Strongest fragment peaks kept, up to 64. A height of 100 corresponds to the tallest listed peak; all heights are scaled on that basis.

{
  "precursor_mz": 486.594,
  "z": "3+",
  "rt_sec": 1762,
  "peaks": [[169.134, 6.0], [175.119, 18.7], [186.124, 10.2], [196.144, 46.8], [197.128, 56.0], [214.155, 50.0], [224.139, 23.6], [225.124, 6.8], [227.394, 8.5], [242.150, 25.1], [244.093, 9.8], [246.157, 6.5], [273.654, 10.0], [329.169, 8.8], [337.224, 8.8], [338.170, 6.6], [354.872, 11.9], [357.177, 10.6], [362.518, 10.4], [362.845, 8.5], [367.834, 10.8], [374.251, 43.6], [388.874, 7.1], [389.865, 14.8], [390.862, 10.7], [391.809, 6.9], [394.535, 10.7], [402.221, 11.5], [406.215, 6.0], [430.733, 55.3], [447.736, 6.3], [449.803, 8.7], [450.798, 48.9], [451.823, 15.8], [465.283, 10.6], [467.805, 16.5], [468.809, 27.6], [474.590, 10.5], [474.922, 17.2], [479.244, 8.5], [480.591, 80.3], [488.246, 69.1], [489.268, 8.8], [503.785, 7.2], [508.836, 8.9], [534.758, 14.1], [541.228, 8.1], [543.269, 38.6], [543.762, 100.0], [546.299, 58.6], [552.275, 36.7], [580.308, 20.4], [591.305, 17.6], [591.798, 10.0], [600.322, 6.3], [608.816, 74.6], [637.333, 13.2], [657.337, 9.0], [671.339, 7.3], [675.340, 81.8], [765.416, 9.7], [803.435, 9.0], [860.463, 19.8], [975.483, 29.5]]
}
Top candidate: QILQDGKEGDKAR
Match confidence: 0.99
Mods: none
Elemental formula: C60H104N20O22
Calculated mass: 1456.7634 Da
Backbone bonds with an ion: 10 of 12
Source protein: Homoserine dehydrogenase (hom, A0A0H2ZNU7)
Residues: 379-391
Protein's organism: Streptococcus pneumoniae
Precursor neutral mass: 1456.760 Da
Order not fixed by the main ion series: Q1-I2, G9-D10
Assigned peaks: 543.762 [y10-NH3++], 675.340 [y6], 480.591 [precursor-H2O+++], 608.816 [y11++], 488.246 [y9++], 546.299 [y5], 430.733 [y8++], 214.155 [a2], 374.251 [y3], 543.269 [y10-H2O++], 552.275 [y10++], 975.483 [y9], 242.150 [b2], 224.139 [b2-H2O], 580.308 [b5-H2O], 860.463 [y8], 175.119 [y1], 637.333 [b6-H2O], 402.221 [y7++], 465.283 [b4-H2O], 357.177 [internal LQD], 186.124 [internal GK], 273.654 [y5++], 244.093 [internal QD], 657.337 [y6-H2O], 803.435 [y7], 329.169 [y6-H2O++], 337.224 [b3-H2O], 479.244 [y9-H2O++], 225.124 [b2-NH3], 246.157 [y2], 447.736 [b8-H2O++], 406.215 [y11+++]

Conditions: The sample under study is from Streptococcus pneumoniae D39. The study examines how the conserved streptococcal S protein (Ess) coordinates cell wall repair and modification in Streptococcus pneumoniae. Proteins interacting with the S protein were identified by GFP-Trap pull-down of a GFP-Ess fusion strain compared with a strain expressing GFP alone as a negative control, followed by LC-MS/MS. Sample details: strain: D39; material: cell lysate; medium: C+Y medium; time: exponential phase (OD600 0.2); extract: GFP-Trap pull-down. Enzyme: trypsin. Analysis was carried out on Orbitrap Exploris 480.